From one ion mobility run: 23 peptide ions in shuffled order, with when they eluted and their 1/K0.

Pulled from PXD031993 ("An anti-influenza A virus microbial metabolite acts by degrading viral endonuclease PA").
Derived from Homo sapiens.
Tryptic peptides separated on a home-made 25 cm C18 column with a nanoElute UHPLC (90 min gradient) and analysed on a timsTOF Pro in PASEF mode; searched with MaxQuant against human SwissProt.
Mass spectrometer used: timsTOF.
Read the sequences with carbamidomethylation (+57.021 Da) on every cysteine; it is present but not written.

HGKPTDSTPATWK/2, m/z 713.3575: 10.1 min, 1/K0 0.991
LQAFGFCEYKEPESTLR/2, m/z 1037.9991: 52.1 min, 1/K0 1.217
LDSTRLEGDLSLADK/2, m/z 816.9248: 47.3 min, 1/K0 1.106
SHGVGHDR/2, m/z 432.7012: 1.5 min, 1/K0 0.770
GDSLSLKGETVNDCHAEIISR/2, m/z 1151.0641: 34.1 min, 1/K0 1.232
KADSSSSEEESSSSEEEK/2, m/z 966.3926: 6.6 min, 1/K0 1.102
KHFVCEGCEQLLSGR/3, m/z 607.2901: 25.3 min, 1/K0 0.845
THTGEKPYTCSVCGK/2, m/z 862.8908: 7.8 min, 1/K0 1.092
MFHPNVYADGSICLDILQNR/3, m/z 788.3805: 70.7 min, 1/K0 0.959
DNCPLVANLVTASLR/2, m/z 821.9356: 78.7 min, 1/K0 1.072
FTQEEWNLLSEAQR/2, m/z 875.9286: 62.5 min, 1/K0 1.100
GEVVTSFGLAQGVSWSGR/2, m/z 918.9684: 66.7 min, 1/K0 1.130
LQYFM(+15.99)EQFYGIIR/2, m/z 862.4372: 75.1 min, 1/K0 1.118
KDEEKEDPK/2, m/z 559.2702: 2.0 min, 1/K0 0.864
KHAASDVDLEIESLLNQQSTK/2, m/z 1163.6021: 60.2 min, 1/K0 1.268
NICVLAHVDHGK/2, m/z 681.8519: 21.5 min, 1/K0 1.007
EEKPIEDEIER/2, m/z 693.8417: 20.8 min, 1/K0 0.980
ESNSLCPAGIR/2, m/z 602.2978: 25.0 min, 1/K0 0.910
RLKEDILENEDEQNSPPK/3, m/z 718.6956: 22.2 min, 1/K0 0.919
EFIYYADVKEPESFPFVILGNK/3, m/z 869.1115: 83.4 min, 1/K0 0.999
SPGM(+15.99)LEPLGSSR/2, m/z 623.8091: 27.6 min, 1/K0 0.907
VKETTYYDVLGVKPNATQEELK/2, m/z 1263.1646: 45.8 min, 1/K0 1.329
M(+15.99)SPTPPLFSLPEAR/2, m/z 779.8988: 77.7 min, 1/K0 1.043